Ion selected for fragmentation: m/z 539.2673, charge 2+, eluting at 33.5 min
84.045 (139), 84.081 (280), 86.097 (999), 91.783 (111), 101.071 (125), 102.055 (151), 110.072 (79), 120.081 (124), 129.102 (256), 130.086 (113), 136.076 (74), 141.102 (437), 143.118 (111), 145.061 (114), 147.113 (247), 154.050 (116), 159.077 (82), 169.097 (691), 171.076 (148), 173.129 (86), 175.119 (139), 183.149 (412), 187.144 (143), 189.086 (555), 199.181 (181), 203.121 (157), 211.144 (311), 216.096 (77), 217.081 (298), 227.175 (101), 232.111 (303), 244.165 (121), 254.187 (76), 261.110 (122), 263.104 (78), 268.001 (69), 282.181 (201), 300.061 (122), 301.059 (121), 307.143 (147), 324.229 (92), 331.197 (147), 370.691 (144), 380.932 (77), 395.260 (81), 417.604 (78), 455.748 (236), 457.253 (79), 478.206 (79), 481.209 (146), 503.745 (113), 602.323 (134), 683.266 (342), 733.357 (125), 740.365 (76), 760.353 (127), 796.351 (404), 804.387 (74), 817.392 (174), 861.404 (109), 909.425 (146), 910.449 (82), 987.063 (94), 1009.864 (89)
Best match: APILSDSSC(+57.02)K
Confidence in the match: 99%
Formula: C44H76N12O17S
Protein: Serine protease 1 (PRSS1, P00760)
Organism: Bos taurus
Observed mass: 1076.520 Da
Identified fragments:
84.081: immonium K-NH3
86.097: immonium L/I
129.102: y1-H2O
130.086: y1-NH3
141.102: a2
147.113: y1
169.097: b2
254.187: a3
282.181: b3
307.143: y2
324.229: internal PIL
395.260: b4
481.209: y4
503.745: y9++
683.266: y6
796.351: y7
909.425: y8

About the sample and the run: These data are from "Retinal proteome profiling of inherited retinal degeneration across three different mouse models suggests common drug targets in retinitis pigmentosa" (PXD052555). Organism of origin: Mus musculus. Experimental condition: material: retina; genotype: Pde6b rd10 homozygous; health: retinitis pigmentosa model; time: postnatal day 38; setting: dark rearing to postnatal day 28, then cyclic light rearing for 9 days; sex: male. Digestion was done with trypsin. How were the spectra acquired? On Q Exactive, using HCD.